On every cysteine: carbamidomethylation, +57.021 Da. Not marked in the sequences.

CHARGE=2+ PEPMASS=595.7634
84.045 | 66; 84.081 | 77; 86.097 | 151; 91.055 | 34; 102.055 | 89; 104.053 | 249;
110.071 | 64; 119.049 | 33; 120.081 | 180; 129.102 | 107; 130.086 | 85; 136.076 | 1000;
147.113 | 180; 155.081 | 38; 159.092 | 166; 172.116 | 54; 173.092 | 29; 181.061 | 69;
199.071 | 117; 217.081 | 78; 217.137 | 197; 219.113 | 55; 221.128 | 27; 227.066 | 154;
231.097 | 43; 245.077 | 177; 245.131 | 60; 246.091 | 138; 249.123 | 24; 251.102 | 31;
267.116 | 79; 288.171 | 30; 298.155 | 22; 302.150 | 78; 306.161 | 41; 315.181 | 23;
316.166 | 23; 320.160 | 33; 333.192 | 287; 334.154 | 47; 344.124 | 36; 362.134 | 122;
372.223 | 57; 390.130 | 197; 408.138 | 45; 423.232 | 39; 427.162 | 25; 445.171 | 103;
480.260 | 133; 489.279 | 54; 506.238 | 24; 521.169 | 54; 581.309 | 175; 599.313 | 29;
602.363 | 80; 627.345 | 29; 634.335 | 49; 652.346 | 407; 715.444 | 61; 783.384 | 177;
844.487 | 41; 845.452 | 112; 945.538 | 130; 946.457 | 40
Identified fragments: 84.045 [immonium E-18] | 84.081 [immonium K-17] | 102.055 [a1] | 104.053 [immonium M] | 120.081 [immonium F] | 129.102 [y1-18] | 130.086 [y1-17] | 136.076 [immonium Y] | 147.113 [y1] | 155.081 [int AT-18] | 159.092 [immonium W] | 173.092 [int AT] | 217.081 [a2] | 221.128 [int TF-28] | 227.066 [b2-18] | 245.077 [b2] | 249.123 [int TF] | 302.150 [int ATF-18] | 306.161 [int FW-28] | 315.181 [y2-18] | 316.166 [y2-17] | 320.160 [int ATF] | 333.192 [y2] | 334.154 [int FW] | 390.130 [b3-18] | 408.138 [b3] | 480.260 [y3] | 506.238 [int ATFW] | 521.169 [b4-18] | 581.309 [y4] | 634.335 [y5-18] | 652.346 [y5] | 783.384 [y6] | 946.457 [y7]
Peptide call: EDYMATFWK
P(correct): 99%
Modified residues: none
Share of listed intensity explained: 69%
Cleavages seen: 7 of 8
Taxon: Nematostella vectensis
Residues the ladder does not order: E1-D2

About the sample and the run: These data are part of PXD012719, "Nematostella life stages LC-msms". The sample material stems from Nematostella vectensis. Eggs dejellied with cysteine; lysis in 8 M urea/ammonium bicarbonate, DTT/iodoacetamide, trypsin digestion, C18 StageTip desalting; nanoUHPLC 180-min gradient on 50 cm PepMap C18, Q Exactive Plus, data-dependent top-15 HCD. Proteins were digested with trypsin. Fragmentation used: HCD.